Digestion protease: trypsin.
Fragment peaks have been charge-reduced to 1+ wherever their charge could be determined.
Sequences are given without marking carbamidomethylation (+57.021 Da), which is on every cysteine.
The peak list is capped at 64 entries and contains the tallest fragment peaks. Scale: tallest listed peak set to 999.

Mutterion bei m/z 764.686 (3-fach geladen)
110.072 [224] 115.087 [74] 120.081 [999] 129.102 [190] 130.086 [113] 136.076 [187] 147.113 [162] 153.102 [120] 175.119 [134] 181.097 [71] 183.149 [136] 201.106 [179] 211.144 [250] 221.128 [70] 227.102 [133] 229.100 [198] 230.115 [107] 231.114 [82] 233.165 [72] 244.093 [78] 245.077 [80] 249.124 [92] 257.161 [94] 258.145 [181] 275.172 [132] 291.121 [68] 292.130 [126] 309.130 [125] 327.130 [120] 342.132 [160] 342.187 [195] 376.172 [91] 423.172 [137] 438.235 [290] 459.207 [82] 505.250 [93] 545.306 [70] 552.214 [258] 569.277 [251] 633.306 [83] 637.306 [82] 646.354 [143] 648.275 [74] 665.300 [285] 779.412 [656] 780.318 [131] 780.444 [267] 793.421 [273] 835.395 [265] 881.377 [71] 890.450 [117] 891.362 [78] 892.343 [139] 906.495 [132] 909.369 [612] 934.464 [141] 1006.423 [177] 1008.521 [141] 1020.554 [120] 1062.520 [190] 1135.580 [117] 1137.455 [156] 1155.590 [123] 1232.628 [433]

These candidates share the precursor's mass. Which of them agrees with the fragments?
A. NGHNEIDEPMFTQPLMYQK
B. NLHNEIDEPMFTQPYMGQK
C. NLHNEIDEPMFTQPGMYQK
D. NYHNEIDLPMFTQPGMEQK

Final answer: A, NGHNEIDEPMFTQPLMYQK.

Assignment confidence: confident
Peak labels: 147.113 -> y1; 275.172 -> y2; 438.235 -> y3; 569.277 -> y4; 779.412 -> y6; 1008.521 -> y8; 1155.590 -> y9; 309.130 -> b3; 423.172 -> b4; 552.214 -> b5; 665.300 -> b6; 780.318 -> b7; 909.369 -> b8; 1006.423 -> b9; 1137.455 -> b10; 129.102 -> y1-18; 130.086 -> y1-17; 257.161 -> y2-18; 258.145 -> y2-17; 890.450 -> y7-17; 291.121 -> b3-18; 648.275 -> b6-17; 891.362 -> b8-18; 892.343 -> b8-17; 637.306 -> a6; 881.377 -> a8; 183.149 -> PL-28 internal; 201.106 -> PM-28 internal; 211.144 -> PL internal; 221.128 -> FT-28 internal; 227.102 -> EP internal; 229.100 -> PM internal; 230.115 -> TQ internal; 231.114 -> FT-18 internal; 244.093 -> NE internal; 245.077 -> DE internal; 249.124 -> FT internal; 292.130 -> YQ internal; 342.132 -> DEP internal; 342.187 -> PLM internal; 505.250 -> PLMY internal; 633.306 -> PLMYQ internal; 110.072 -> imm(H); 120.081 -> imm(F); 136.076 -> imm(Y)